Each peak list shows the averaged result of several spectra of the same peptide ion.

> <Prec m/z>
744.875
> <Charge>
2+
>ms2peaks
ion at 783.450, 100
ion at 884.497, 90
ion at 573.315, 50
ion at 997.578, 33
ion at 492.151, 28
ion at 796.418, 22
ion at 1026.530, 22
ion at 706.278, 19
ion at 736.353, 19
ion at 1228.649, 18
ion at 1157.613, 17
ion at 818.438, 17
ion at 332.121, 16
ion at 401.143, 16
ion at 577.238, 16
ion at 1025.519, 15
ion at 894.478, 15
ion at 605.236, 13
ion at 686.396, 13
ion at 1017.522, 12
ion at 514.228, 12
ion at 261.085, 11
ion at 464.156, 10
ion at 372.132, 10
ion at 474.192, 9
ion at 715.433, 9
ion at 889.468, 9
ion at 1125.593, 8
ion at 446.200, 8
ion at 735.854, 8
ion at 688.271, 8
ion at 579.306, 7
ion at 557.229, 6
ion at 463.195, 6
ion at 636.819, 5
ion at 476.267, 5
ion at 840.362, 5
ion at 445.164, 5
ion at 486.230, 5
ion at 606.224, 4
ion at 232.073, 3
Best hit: MEAC(cam)ITPLPEISK
Confidence in the match: 0.99
Close rivals: n/a
Mods: carbamidomethylation on C4
Chemical formula: C64H109N15O21S2
Theoretical neutral mass: 1487.7364 Da
Matched intensity: 71%
Cleavages seen: 8 of 12
Residues the ladder does not order: M1-E2, E10-K13
Matched peaks: 476.27 (y4) | 573.32 (y5) | 686.40 (y6) | 783.45 (y7) | 884.50 (y8) | 997.58 (y9) | 1157.61 (y10) | 579.31 (y10++) | 1228.65 (y11) | 261.09 (b2) | 332.12 (b3) | 492.15 (b4) | 605.24 (b5) | 706.28 (b6) | 688.27 (b6-H2O) | 464.16 (a4) | 577.24 (a5) | 735.85 (precursor-H2O++) | 736.35 (precursor-NH3++) | 232.07 (AC(cam) internal) | 446.20 (AC(cam)IT internal) | 474.19 (EAC(cam)I internal)

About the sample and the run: The biological source of the sample is Zea mays. Which fragmentation method? CID.